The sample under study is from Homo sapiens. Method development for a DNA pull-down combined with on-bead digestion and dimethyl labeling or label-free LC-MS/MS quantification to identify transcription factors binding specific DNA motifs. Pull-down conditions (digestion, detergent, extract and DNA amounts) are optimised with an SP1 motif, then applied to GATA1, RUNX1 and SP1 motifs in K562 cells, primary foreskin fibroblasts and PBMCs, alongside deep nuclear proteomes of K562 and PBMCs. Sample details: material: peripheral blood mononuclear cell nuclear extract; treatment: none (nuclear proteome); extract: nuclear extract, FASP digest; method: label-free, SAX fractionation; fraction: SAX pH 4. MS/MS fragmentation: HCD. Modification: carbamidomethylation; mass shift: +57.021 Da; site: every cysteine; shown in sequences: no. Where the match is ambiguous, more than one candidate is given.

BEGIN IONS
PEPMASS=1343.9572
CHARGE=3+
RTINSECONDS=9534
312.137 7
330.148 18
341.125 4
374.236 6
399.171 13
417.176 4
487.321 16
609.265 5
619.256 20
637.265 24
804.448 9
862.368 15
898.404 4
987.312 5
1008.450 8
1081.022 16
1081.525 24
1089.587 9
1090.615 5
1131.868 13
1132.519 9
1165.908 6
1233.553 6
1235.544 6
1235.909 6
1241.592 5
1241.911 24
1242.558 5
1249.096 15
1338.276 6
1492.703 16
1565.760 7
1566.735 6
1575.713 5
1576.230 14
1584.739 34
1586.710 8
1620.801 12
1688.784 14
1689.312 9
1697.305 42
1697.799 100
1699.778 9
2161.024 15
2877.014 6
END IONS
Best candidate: GYSPMTPGAPSPGGYNPHTPGSGIEQNSSDWVTTDIQVK (60%) / other (40%)
Neutral mass: 4028.850 Da
Assignments: 374.236: y3, 487.321: y4, 804.448: y7, 1089.587: y9, 1492.703: y13, 1620.801: y14, 2161.024: y20, 1081.022: y20^2+, 1584.739: y30^2+, 1697.305: y33^2+, 637.265: b6, 862.368: b9, 1575.713: y30-H2O^2+, 1576.230: y30-NH3^2+, 1688.784: y33-NH3^2+, 619.256: b6-H2O, 1132.519: b24-NH3^2+, 609.265: a6, 1338.276: precursor-NH3^3+, 312.137: int PMT-H2O, 330.148: int PMT, 417.176: int SPMT, 1081.525: y20^2+ 13C, 1697.799: y33^2+ 13C